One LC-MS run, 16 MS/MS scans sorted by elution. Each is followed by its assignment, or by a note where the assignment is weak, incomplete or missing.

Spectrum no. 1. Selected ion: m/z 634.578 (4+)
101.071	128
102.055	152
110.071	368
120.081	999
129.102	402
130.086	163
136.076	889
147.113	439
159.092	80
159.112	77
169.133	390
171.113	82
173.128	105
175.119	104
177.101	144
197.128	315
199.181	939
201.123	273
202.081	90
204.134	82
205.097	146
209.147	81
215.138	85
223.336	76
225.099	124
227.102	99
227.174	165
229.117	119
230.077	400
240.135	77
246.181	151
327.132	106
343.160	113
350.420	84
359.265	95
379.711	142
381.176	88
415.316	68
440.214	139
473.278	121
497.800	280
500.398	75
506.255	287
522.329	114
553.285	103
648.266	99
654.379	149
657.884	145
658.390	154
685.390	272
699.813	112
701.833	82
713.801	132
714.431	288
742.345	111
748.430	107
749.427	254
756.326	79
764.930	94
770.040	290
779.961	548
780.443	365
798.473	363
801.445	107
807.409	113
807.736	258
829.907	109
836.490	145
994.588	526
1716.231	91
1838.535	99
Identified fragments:
y1+ +K 147.11
y2+ +V 246.18
y3+ +L 359.27
y4+ +Y 522.33
y5+ +Y 685.39
y6+ +I 798.47
y8+ +PV 994.59
y8++ 497.80
y21+++ 807.41
b2+ +IL 227.17
y1-H2O+ 129.10
y1-NH3+ 130.09
a2+ 199.18
int IYY 440.21
int PVIY 473.28
immonium E 102.06
immonium H 110.07
immonium Y 136.08
y21+++ isotope 807.74
Putative peptide: ILDESHSVDKDNGEPVIYYLVK picked at isotope +2
How sure: strong, 85%
Also possible: ILDESHSVDKDN[Deamidated]GEPVIYYLVK picked at isotope +1 (very weak, 5%)
Deamidation and a 13C precursor both add about 1 Da.
Monoisotopic mass: 2532.2748 Da

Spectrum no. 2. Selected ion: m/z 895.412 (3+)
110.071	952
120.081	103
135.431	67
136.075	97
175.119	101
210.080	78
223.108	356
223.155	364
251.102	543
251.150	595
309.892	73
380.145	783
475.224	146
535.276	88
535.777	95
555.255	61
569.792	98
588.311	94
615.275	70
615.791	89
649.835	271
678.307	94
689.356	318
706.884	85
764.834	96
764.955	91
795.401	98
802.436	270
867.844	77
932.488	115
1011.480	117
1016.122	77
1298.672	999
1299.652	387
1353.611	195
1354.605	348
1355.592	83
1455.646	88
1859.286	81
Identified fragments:
y1+ +R 175.12
y7+ 795.40
y12+ 1353.61
b2+ +HL 251.15
b7+ 932.49
b8++ +H 535.28
a2+ 223.16
immonium H 110.07
immonium F 120.08
immonium Y 136.08
b8++ isotope 535.78
y12+ isotope 1354.61
Putative peptide: HLEYYLLHC[Carbamidomethyl]TPMDSQDSLFASR picked at isotope +1
How sure: moderate, 70%
Also possible: HLEYYLLHC[Carbamidomethyl]TPMDSQ[Deamidated]DSLFASR (very weak, 15%); another sequence or form (very weak, 15%)
Deamidation and a 13C precursor both add about 1 Da.

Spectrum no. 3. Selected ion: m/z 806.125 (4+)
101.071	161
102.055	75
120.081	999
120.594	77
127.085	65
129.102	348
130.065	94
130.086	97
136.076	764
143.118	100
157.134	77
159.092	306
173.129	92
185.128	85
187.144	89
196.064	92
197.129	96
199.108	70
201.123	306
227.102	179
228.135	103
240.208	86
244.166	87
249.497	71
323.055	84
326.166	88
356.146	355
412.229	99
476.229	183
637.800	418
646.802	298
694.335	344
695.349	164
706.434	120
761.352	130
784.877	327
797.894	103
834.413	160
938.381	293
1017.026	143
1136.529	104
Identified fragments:
y4+ 476.23
y8+ 938.38
b11++ 646.80
b13++ +LY 784.88
b14++ +V 834.41
y4-CH4SO+ 412.23
b11-H2O++ 637.80
b12-H2O++ 694.34
int VP 197.13
int PT 199.11
int PE 227.10
int LN 228.14
int PEE 356.15
immonium E 102.06
immonium F 120.08
immonium Y 136.08
Putative peptide: RPDHPEFNPTTLYVPEEFLNSC[Carbamidomethyl]TPGM[Oxidation]R picked at isotope +1
How sure: weak, 60%
Also possible: another sequence or form (weak, 40%)

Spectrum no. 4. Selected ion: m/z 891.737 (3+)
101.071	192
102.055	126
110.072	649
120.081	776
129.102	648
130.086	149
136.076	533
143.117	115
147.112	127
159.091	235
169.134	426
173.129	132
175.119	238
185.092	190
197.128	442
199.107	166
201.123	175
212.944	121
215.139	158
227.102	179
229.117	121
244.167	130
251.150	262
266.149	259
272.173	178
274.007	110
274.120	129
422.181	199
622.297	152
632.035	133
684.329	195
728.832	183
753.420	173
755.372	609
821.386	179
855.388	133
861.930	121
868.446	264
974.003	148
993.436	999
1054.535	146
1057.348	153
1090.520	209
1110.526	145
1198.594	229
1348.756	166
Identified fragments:
y1+ +R 175.12
y6+ 684.33
y7+ +A 755.37
y8+ +I 868.45
y9+ +W 1054.54
y11+ +GS 1198.59
y15++ 821.39
immonium E 102.06
immonium Y 136.08
immonium W 159.09
Putative peptide: GPENIIC[Carbamidomethyl]SC[Carbamidomethyl]VSPC[Carbamidomethyl]GSWIAYSTASR picked at isotope +1
How sure: strong, 90%
Monoisotopic mass: 2671.1829 Da

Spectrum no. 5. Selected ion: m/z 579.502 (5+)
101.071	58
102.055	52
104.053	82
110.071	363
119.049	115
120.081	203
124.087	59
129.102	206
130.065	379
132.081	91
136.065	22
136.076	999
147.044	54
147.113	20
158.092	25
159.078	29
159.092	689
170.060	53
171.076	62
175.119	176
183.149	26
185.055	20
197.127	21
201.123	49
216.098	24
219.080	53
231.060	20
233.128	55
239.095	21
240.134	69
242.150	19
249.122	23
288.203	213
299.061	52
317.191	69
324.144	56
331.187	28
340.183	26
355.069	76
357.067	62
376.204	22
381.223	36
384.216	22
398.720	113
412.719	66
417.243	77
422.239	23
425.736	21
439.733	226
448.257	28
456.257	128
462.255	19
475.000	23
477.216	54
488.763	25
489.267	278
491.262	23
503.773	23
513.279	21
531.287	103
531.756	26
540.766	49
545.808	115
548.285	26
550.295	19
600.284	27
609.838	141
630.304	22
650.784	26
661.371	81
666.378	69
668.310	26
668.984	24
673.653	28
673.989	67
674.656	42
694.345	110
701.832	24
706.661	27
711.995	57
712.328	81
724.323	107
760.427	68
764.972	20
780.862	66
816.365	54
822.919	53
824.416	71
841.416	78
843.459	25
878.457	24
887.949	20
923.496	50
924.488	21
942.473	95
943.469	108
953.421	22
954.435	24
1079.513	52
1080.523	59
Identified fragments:
y1+ +R 175.12
y4+ +PPS 456.26
y7+ +C[Carbamidomethyl]AE 816.37
y8+ +H 953.42
y8++ 477.22
y11++ +EAF 650.78
y12++ +F 724.32
y13++ +L 780.86
b6++ 340.18
b8+ +AQ 878.46
b8++ 439.73
b9++ +V 489.27
b10++ +L 545.81
b11++ +Q 609.84
b12++ +L 666.38
y1-NH3+ 158.09
b2-NH3++ 120.08
immonium Q 101.07
immonium E 102.06
immonium H 110.07
Putative peptide: RVGTHQAQVLQLLFEAFHC[Carbamidomethyl]AEPPSR picked at isotope +2
How sure: very strong, 99%
Monoisotopic mass: 2890.4661 Da

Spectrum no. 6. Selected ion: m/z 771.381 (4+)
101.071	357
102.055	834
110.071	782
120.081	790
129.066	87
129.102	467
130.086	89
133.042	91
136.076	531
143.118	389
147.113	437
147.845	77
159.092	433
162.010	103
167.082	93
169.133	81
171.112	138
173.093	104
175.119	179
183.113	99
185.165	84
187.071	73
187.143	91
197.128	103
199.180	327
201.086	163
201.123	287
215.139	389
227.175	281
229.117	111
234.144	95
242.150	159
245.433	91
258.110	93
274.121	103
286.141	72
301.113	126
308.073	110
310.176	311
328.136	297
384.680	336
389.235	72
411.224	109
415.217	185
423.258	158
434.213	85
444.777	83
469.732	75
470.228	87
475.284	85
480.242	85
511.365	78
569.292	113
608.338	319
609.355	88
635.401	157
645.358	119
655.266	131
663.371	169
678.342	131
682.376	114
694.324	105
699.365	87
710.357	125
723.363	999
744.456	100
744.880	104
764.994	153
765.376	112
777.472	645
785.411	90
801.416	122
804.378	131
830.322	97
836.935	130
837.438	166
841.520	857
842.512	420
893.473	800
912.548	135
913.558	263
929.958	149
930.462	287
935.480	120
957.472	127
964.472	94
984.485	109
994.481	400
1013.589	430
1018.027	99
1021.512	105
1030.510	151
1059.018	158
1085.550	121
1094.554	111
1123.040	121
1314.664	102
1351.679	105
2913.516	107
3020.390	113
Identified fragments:
y1+ +K 147.11
y2+ +Y 310.18
y3+ +I 423.26
y5+ +GQ 608.34
y6+ +D 723.36
y8+ +GI 893.47
b2+ +C[Carbamidomethyl]M[Oxidation] 308.07
b5+ +LPH 655.27
b5++ 328.14
b6++ +L 384.68
b7++ +V 434.21
b8++ +A 469.73
b12+ 1351.68
b13++ +H 744.88
b14++ +I 801.42
b15++ +A 836.94
b17++ +GE 929.96
b18++ +E 994.48
b21++ +AEG 1123.04
y1-H2O+ 129.10
y1-NH3+ 130.09
a1+ 133.04
int IAG 242.15
int AGE 258.11
int GID 286.14
int DGQ 301.11
immonium Q 101.07
immonium E 102.06
immonium H 110.07
immonium Y 136.08
b15++ isotope 837.44
b17++ isotope 930.46
Putative peptide: C[Carbamidomethyl]M[Oxidation]LPHLVASVVQHIAGEEAEGIDGQIYK picked at isotope +2
How sure: very strong, 99%
Monoisotopic mass: 3079.5107 Da

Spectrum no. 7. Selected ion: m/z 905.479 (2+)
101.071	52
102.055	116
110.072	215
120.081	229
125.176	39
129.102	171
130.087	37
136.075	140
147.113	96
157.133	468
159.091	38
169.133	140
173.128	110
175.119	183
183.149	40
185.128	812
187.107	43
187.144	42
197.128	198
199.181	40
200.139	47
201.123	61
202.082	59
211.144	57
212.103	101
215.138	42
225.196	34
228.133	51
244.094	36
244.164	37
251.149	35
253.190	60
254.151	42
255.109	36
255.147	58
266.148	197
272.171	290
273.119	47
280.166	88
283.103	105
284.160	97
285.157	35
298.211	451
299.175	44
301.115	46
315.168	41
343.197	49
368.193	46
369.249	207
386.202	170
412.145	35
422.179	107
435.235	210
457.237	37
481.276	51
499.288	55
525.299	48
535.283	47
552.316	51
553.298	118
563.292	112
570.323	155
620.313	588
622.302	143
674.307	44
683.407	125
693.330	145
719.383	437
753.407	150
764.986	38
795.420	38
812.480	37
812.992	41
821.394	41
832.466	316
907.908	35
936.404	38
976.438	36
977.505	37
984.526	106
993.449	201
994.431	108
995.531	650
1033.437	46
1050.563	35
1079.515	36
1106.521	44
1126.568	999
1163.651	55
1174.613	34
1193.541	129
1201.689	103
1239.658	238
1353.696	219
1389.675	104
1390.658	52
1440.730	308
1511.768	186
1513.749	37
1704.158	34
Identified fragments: nothing assigned
Putative peptide: unassigned

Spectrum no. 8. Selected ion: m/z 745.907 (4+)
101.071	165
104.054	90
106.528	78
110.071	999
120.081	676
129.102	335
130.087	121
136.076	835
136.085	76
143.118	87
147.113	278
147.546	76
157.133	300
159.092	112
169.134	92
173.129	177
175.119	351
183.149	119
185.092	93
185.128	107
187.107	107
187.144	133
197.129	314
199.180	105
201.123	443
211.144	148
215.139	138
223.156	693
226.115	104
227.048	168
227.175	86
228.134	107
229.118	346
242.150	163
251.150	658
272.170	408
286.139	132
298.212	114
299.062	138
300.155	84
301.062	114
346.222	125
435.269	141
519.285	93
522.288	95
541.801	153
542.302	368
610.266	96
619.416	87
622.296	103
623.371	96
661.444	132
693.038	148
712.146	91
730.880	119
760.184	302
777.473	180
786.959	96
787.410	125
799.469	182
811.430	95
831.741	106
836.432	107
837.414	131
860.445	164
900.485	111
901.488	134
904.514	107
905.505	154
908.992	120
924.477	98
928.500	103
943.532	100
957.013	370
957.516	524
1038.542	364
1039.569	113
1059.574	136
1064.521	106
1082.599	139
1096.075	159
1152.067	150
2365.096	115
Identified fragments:
y1+ +R 175.12
y2+ +P 272.17
y6+ 787.41
y7+ +L 900.49
y8++ +H 519.29
y16++ 957.01
y17++ +Y 1038.54
y18++ +D 1096.08
b2+ +HI 251.15
b4+ +LA 435.27
b6+ +IL 661.44
b8+ +Q[Deamidated]D 905.51
y19-NH3++ 1152.07
b3-H2O+ 346.22
a2+ 223.16
int ILA 298.21
immonium H 110.07
immonium Y 136.08
y16++ isotope 957.52
Putative peptide: HILAILQ[Deamidated]DYPSLRPPIDHLC[Carbamidomethyl]ELLPR
How sure: very weak, 30%
Also possible: another sequence or form (moderate, 70%)

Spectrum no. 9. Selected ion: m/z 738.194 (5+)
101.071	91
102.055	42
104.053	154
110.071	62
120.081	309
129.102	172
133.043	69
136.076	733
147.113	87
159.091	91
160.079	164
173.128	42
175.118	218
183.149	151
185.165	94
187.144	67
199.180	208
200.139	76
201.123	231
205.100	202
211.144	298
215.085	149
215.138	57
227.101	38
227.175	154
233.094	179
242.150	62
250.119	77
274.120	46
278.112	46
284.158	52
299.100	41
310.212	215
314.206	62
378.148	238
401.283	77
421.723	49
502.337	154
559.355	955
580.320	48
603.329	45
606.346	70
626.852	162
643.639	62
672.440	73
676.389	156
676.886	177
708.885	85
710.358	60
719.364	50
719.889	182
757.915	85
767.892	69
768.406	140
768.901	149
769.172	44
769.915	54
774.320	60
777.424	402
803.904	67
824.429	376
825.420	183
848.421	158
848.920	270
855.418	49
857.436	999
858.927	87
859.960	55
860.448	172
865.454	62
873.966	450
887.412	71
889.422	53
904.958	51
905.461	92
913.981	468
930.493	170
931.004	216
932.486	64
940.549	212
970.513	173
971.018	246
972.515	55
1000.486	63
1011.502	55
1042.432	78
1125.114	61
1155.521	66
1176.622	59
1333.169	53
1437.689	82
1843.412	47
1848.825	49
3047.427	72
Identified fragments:
y1+ +R 175.12
y3+ +IL 401.28
y4+ +T 502.34
y5+ +G 559.36
y6+ +L 672.44
y9+ +PGN 940.55
y11++ +RD 606.35
y14++ +DNL 777.42
y15++ +C[Carbamidomethyl] 857.44
y16++ +I 913.98
y17++ +L 970.51
y20++ +PLV 1125.11
b2+ +MT 233.09
b12+ 1437.69
b14++ +PL 824.43
b16++ +VL 930.49
y14-H2O++ 768.41
y14-NH3++ 768.90
y15-H2O++ 848.42
y15-NH3++ 848.92
y16-H2O++ 904.96
y16-NH3++ 905.46
b2-H2O+ 215.09
b3-H2O+ 378.15
a2+ 205.10
int PL-CO 183.15
int TL-CO 187.14
int LI-CO 199.18
int PL 211.14
int TL 215.14
int PE 227.10
int LI 227.18
int IC[Carbamidomethyl] 274.12
int PLV 310.21
immonium E 102.06
immonium M 104.05
immonium H 110.07
immonium C(cam) 133.04
immonium Y 136.08
y17++ isotope 971.02
Putative peptide: MTYPETPLH[Oxidation]HTLPLVLIC[Carbamidomethyl]DNLRDPGNLGTILR picked at isotope +1
How sure: very weak, 30%
Also possible: MTYPETPLHH[Oxidation]TLPLVLIC[Carbamidomethyl]DNLRDPGNLGTILR picked at isotope +1 (very weak, 30%); MTYP[Oxidation]ETPLHHTLPLVLIC[Carbamidomethyl]DNLRDPGNLGTILR picked at isotope +1 (very weak, 10%); MTYPETP[Oxidation]LHHTLPLVLIC[Carbamidomethyl]DNLRDPGNLGTILR picked at isotope +1 (very weak, 10%)
The peaks do not settle the modification site.

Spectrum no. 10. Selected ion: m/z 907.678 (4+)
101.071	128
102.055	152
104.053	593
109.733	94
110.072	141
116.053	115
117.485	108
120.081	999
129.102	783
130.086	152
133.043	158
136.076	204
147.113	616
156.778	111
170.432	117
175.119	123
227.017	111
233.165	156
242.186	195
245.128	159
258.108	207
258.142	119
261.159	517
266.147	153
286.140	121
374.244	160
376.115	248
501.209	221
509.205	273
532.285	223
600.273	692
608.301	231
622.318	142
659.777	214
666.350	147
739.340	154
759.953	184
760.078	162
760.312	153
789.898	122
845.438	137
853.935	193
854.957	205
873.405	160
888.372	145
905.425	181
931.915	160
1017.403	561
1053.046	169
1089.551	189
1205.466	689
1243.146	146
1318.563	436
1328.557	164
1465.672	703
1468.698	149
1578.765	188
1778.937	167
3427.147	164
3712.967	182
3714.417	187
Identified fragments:
y1+ +K 147.11
y7+ 905.43
y12+ 1465.67
y13+ +L 1578.77
y13++ 789.90
y14++ +K 853.94
b4+ 501.21
b5+ +V 600.27
b6+ +C[Carbamidomethyl] 760.31
b7+ +Q 888.37
b8+ +E 1017.40
b8++ 509.21
b10+ +MG 1205.47
b11+ +L 1318.56
b11++ 659.78
y1-H2O+ 129.10
y1-NH3+ 130.09
y14-NH3++ 845.44
int LK 242.19
int LM 245.13
int QE 258.11
int MED 376.12
immonium Q 101.07
immonium E 102.06
immonium M 104.05
immonium H 110.07
immonium F 120.08
immonium C(cam) 133.04
immonium Y 136.08
Putative peptide: HAYEVC[Carbamidomethyl]QEMGLMEDLLKLPFTNTEQEC[Carbamidomethyl]LVK picked at isotope +2
How sure: strong, 90%
Monoisotopic mass: 3624.6972 Da

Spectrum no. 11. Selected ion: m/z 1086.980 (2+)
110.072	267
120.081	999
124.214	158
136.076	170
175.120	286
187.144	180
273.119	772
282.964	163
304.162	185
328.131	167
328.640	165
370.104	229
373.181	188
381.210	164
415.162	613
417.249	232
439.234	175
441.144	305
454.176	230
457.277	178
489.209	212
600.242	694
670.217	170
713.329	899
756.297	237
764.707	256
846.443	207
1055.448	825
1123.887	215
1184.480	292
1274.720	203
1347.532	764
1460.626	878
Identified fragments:
y1+ +R 175.12
y2+ +E 304.16
y5+ +YC[Carbamidomethyl]E 756.30
y8+ +GLE 1055.45
y9+ +E 1184.48
y10+ +Y 1347.53
y11+ +L 1460.63
b3+ +C[Pyro-carbamidomethyl]LA 328.13
b4+ +S 415.16
b6+ +GQ 600.24
b7+ +I 713.33
b5-H2O+ 454.18
int SGQ 273.12
immonium Y 136.08
Putative peptide: C[Pyro-carbamidomethyl]LASGQILYEGLEYC[Carbamidomethyl]EER
How sure: moderate, 70%
Also possible: another sequence or form (very weak, 30%)

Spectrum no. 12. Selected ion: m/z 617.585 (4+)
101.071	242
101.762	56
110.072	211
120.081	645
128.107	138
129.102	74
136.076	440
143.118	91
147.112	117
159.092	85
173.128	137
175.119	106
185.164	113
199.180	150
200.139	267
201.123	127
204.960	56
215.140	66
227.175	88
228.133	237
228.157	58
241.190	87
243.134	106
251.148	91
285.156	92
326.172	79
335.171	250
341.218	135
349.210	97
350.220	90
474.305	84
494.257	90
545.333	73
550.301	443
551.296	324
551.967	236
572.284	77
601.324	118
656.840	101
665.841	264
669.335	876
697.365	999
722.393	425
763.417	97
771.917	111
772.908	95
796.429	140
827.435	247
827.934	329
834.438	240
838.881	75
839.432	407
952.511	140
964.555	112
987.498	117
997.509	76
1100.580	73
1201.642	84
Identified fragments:
y1+ +K 147.11
y3+ +TT 349.21
y7+ 763.42
y9+ +SH 987.50
y9++ 494.26
y10+ +L 1100.58
y11+ +T 1201.64
y11++ 601.32
y12++ +E 665.84
y13++ +L 722.39
y14++ +V 771.92
b2+ +HL 251.15
b3+ +V 350.22
b5+ +AE 550.30
b6+ +F 697.37
b7+ +V 796.43
y1-H2O+ 129.10
y12-H2O++ 656.84
y15-NH3++ 827.44
int LS-CO 173.13
int VQ-CO 200.14
int LS 201.12
int TL 215.14
int VQ 228.13
int LE 243.13
int QVL 341.22
immonium Q 101.07
immonium H 110.07
immonium F 120.08
y15-NH3++ isotope 827.93
Putative peptide: HLVAEFVQVLETLSHDSLVTTK picked at isotope +1
How sure: very strong, 98%
Monoisotopic mass: 2465.3166 Da

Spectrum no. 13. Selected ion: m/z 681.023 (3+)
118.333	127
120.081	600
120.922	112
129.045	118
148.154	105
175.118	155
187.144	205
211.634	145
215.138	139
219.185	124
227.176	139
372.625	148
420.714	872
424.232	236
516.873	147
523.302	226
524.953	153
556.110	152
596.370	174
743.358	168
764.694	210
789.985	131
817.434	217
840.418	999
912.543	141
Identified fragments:
y1+ +R 175.12
y7+ 743.36
y8+ +P 840.42
y8++ 420.71
b3+ +[Delta:H(2)C(2)]-FLH 424.23
b4+ +V 523.30
b6+ +FF 817.43
immonium F 120.08
Putative peptide: [Delta:H(2)C(2)]-FLHVFFSSPLPGEEPVGR
How sure: very weak, 35%
Also possible: another sequence or form (moderate, 65%)

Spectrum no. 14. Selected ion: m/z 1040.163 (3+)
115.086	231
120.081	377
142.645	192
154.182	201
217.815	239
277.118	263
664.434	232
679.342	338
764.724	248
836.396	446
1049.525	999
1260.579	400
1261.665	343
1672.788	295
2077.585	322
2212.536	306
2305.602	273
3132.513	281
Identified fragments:
y9+ 1049.53
y12++ +PPN 679.34
y15++ +PC[Carbamidomethyl]G 836.40
b2+ +FE 277.12
immonium F 120.08
Putative peptide: FELLDDLPAAC[Carbamidomethyl]LSPC[Carbamidomethyl]GPPNPTELFSEAR picked at isotope +2
How sure: weak, 60%
Also possible: another sequence or form (weak, 40%)

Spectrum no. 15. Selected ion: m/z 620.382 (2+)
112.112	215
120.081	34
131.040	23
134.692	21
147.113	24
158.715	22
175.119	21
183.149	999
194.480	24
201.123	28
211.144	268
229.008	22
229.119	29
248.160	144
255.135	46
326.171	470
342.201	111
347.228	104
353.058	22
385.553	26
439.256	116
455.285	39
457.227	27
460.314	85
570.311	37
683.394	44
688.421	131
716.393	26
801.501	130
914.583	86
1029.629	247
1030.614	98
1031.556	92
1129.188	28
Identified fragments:
y1+ +K 147.11
y2+ +T 248.16
y3+ +V 347.23
y4+ +L 460.31
y6+ +EV 688.42
y7+ +I 801.50
y8+ +L 914.58
y9+ +D 1029.63
b2+ +[Delta:H(2)C(2)]-AL 211.14
b3+ +D 326.17
b4+ +L 439.26
a2+ 183.15
int VT 201.12
int LD 229.12
int LDL 342.20
int LDLI 455.29
Putative peptide: [Delta:H(2)C(2)]-ALDLIEVLVTK
How sure: strong, 85%
Also possible: another sequence or form (very weak, 15%)
Monoisotopic mass: 1238.7486 Da

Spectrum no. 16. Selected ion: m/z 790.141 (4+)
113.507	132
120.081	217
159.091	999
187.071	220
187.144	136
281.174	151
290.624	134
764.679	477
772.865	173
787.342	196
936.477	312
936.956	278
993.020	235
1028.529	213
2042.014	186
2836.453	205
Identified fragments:
y14++ 772.87
y17++ +TLL 936.48
y18++ +L 993.02
y19++ +A 1028.53
b8+ 787.34
int GE 187.07
immonium F 120.08
immonium W 159.09
Putative peptide: EAGEETAVWQALTLLEEGLTHSPSNAQFK picked at isotope +1
How sure: weak, 60%
Also possible: another sequence or form (weak, 40%)

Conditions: Organism(s): Mus musculus. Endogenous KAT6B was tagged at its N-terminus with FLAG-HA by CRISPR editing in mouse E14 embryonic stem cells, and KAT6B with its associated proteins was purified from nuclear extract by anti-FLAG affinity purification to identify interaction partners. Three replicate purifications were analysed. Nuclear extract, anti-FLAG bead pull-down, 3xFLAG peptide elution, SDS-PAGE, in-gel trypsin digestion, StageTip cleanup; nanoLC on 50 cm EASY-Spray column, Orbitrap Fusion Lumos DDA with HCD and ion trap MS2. Cleaved with trypsin. How were the spectra acquired? On Orbitrap Fusion Lumos, using HCD.